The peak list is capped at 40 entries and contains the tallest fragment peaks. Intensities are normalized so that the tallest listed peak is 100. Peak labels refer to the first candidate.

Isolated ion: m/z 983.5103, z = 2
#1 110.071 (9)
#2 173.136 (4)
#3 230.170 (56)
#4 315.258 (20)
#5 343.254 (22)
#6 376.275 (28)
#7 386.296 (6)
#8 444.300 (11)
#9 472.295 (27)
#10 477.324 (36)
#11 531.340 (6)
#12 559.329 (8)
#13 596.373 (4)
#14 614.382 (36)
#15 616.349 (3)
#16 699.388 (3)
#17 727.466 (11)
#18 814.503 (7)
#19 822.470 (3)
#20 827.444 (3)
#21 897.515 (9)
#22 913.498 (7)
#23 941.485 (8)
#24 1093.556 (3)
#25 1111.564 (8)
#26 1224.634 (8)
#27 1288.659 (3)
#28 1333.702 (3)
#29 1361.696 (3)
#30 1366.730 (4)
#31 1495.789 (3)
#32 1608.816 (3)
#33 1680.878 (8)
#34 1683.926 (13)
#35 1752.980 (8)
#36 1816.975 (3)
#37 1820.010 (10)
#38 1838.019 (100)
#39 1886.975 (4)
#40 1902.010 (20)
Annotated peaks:
y(1) 376.275
y(2) 477.324
y(3) 614.382
y(4) 727.466
y(5) 814.503
b(1) 343.254
b(2) 472.295
b(3) 559.329
b(4) 616.349
y(3)-18 596.373
b(5)-64 699.388
b(6)-64 827.444
b(7)-64 941.485
a(1) 315.258
a(2) 444.300
imm(H) 110.071
tag ion 230.170
Proposed sequence: (tmt)-LESGM(ox)QNM(ox)SIHTK(tmt)
ID confidence: confident
Modifications: a TMT 6/10/11-plex tag on the N-terminus, oxidation on M5, oxidation on M8 and a TMT 6/10/11-plex tag on K13 | Matched intensity: 55% | Bond coverage: 9 of 12 | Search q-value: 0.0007

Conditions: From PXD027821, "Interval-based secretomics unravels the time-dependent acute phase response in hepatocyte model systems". The biological material was derived from Homo sapiens. Experimental condition: material: secretome (cell culture supernatant). Digestion enzyme: trypsin. Run on Q Exactive.